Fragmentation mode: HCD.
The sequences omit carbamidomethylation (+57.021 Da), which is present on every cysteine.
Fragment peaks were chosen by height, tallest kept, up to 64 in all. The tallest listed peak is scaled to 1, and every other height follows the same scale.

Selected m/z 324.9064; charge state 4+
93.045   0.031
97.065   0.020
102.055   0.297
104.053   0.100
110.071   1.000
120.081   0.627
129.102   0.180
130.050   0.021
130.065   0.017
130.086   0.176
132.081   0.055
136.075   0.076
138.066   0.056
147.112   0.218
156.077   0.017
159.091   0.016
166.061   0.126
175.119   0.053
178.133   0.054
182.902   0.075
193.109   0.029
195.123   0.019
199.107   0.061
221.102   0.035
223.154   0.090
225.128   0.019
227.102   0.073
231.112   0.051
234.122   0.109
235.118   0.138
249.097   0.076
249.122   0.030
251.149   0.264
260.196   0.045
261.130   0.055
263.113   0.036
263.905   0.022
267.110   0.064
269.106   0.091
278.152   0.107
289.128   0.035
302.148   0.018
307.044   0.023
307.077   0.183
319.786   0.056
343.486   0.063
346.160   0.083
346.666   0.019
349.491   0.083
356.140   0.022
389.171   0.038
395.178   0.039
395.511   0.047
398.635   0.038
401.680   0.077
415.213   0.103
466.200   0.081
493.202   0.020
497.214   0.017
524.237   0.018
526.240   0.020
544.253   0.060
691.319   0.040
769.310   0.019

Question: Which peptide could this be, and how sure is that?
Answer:
#1 LHPEEFEHMK [0.99]

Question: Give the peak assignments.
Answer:
* 102.055 = imm. E
* 104.053 = imm. M
* 110.071 = imm. H
* 120.081 = imm. F
* 129.102 = y1-H2O
* 130.086 = y1-NH3
* 147.112 = y1
* 199.107 = int. PE-CO
* 223.154 = a2
* 227.102 = int. PE
* 231.112 = y5 3+
* 235.118 = int. HP
* 249.097 = int. EH-H2O
* 251.149 = b2
* 267.110 = int. EH
* 269.106 = int. HM
* 278.152 = y2
* 346.160 = y5 2+
* 349.491 = y8 3+
* 395.178 = y9 3+
* 395.511 = y9 3+ M+1
* 401.680 = y6-H2O 2+
* 415.213 = y3
* 466.200 = y7-H2O 2+
* 493.202 = int. HPEE
* 526.240 = y4-H2O
* 544.253 = y4
* 691.319 = y5
* 769.310 = int. PEEFEH

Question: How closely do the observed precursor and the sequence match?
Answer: The deviation from the calculated m/z of 324.9065 is -0.3 ppm.

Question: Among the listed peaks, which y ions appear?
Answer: y1, y2, y3, y4, y5, y8 and y9.

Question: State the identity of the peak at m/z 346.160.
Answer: The peak at m/z 346.160 is the ion y5 2+, which here means the last 5 residues (FEHMK), charge 2+.